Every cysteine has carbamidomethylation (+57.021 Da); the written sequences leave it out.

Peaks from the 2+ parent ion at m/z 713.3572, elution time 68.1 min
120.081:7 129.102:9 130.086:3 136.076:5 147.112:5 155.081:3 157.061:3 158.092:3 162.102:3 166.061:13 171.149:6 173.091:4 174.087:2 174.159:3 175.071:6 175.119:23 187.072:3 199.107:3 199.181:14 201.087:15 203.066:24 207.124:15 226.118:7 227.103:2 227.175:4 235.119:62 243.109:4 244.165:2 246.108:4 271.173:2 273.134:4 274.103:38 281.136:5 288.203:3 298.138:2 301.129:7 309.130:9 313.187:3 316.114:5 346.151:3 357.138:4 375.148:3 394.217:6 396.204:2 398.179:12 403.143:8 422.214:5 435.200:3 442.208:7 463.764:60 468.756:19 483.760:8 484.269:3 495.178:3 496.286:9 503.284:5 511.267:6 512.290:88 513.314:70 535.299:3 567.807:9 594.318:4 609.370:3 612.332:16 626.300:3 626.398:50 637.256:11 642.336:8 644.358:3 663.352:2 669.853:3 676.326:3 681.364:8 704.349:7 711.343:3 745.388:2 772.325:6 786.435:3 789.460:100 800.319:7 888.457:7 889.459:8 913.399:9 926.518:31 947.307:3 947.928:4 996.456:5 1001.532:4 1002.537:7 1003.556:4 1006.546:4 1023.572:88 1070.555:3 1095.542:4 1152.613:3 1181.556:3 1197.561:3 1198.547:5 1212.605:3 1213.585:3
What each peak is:
ion	m/z
y1	175.12
y2	288.20
y4	513.31
y5	626.40
y6	789.46
y7	926.52
y7^2	463.76
y8	1023.57
y8^2	512.29
y9	1152.61
y10^2	612.33
b2	203.07
b3	274.10
b4	403.14
b6	637.26
b7	800.32
b8	913.40
b11^2	626.30
y1-NH3	158.09
y2-NH3	271.17
y4-NH3	496.29
y5-NH3	609.37
y8-NH3	1006.55
y9-H2O^2	567.81
a2	175.07
a3	246.11
a4	375.15
a7	772.33
precursor-H2O^2	704.35
int AE-CO	173.09
int DA	187.07
int EP-CO	199.11
int AE	201.09
int PH-CO	207.12
int PQ	226.12
int EP	227.10
int PH	235.12
int HY-CO	273.13
int AEP	298.14
int HY	301.13
int DAE	316.11
int PHY	398.18
int AEPH	435.20
int PHYL	511.27
immonium Y	136.08
Putative IDs:
1. SDAEPHYLPQLR (prob. 99%)
PTMs: none | Calculated monoisotopic mass: 1424.7048 Da | Mass error: -3.5 ppm | Intensity explained: 76% | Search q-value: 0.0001 | Observed mass: 1424.700 Da | Residues the ladder does not order: S1-D2, P9-Q10

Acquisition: Protease for the digest: trypsin. Fragmentation by HCD; spectra measured on Q Exactive.